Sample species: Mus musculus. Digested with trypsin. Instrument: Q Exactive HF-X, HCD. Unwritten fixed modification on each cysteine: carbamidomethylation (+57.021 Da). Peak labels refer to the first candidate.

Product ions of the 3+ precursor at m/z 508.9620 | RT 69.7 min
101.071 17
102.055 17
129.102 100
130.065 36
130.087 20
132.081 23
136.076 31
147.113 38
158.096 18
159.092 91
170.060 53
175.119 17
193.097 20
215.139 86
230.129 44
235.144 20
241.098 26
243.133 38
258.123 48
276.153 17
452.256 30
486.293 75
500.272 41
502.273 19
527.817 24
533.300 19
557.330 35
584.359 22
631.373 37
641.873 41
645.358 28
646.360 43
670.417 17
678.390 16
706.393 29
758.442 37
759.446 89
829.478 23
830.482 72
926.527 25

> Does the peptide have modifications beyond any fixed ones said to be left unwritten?
Modifications to report: none.

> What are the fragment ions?
ion	m/z
y1-H2O	129.10
a2	215.14
y4	486.29
y11(2+)	641.87
y1	147.11
b2	243.13
y5	557.33
y12(2+)	706.39
y8	926.53
y9(2+)	527.82
y10(2+)	584.36
y1-NH3	130.09
y2	276.15
immonium Q	101.07
y6	670.42
immonium E	102.06

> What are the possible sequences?
  LEDLKQQLAPLEK: 0.99

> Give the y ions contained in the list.
y1, y2, y4, y5, y6, y8, y9, y10, y11 and y12.